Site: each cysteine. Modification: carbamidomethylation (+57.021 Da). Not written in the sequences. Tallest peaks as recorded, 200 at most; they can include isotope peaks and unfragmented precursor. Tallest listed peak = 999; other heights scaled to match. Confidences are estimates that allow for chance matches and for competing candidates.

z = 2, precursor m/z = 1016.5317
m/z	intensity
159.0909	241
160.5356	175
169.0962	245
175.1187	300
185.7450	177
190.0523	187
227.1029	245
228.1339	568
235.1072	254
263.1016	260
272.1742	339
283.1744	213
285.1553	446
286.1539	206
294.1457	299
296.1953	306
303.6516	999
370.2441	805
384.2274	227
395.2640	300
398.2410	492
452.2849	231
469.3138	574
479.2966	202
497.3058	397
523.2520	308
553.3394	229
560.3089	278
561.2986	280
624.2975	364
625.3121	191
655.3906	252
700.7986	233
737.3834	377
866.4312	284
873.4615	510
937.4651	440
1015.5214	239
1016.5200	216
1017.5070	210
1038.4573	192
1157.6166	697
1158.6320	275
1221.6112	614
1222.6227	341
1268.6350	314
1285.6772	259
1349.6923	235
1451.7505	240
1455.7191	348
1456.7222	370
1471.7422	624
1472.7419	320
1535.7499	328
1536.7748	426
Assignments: 294.1457 [y2 +M[Oxidation]K] | 523.2520 [y4 +TQ] | 624.2975 [y5 +T] | 737.3834 [y6 +L] | 866.4312 [y7 +E] | 937.4651 [y8 +A] | 1221.6112 [y11 +GQV] | 1349.6923 [y12 +Q] | 1535.7499 [y13 +W] | 228.1339 [b3 +GLG] | 285.1553 [b4 +G] | 398.2410 [b5 +L] | 497.3058 [b6 +V] | 873.4615 [y8-CH4SO] | 1157.6166 [y11-CH4SO] | 1285.6772 [y12-CH4SO] | 1471.7422 [y13-CH4SO] | 479.2966 [b6-H2O] | 370.2441 [a5] | 469.3138 [a6] | 159.0909 [W immonium] | 1222.6227 [y11+i] | 1472.7419 [y13-CH4SO+i]
Peptide call: GLGGLVWQGQVAELTTQM[Oxidation]K (99%)
PTMs: oxidation on M18; Formula: C89H146N24O28S; Mass error: +1.4 ppm; Species: Homo sapiens; Neutral mass: 2031.049 Da

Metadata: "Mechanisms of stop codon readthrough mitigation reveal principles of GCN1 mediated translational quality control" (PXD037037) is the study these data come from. The study covers Caenorhabditis elegans and Homo sapiens. Cleavage enzyme: trypsin. Acquisition details: instrument Q Exactive HF, fragmentation HCD.